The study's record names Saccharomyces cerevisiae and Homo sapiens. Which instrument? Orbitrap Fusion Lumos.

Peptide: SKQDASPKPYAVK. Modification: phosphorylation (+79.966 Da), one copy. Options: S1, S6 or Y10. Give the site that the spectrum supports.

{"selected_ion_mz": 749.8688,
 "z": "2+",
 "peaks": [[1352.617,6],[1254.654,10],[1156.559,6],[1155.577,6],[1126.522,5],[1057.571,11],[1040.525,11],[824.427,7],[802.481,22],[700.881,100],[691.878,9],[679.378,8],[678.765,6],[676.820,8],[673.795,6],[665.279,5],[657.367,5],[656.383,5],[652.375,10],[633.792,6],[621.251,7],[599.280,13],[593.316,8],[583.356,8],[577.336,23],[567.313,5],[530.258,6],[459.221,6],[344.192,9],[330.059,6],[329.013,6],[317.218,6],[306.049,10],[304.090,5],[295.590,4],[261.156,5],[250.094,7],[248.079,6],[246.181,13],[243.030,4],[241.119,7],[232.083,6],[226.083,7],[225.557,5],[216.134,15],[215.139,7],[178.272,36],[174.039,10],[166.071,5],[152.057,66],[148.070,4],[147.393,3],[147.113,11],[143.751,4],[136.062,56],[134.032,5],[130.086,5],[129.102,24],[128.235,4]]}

The residue carrying it is S6: SKQDAS[Phospho]PKPYAVK. The modification must be on S6, not on Y10, to fit y5 at 577.336 and y7 at 802.481. On the basis of b2 at 216.134, b3 at 344.192 and y9 at 1040.525, the site that fits is S6, not S1.

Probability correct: 0.99
Fragment annotation: 129.10 y1-H2O; 130.09 y1-NH3; 147.11 y1; 216.13 b2; 246.18 y2; 317.22 y3; 344.19 b3; 459.22 b4; 530.26 b5; 577.34 y5; 593.32 y11-H3PO4^2; 599.28 b6-H3PO4; 633.79 y11-NH3^2; 656.38 internal PKPYAV; 657.37 y12-H3PO4^2; 676.82 b12^2; 700.88 prec-H3PO4^2; 802.48 y7; 824.43 b8-H3PO4; 1040.53 y9; 1057.57 y10-H3PO4; 1254.65 b12-H3PO4; 1352.62 b12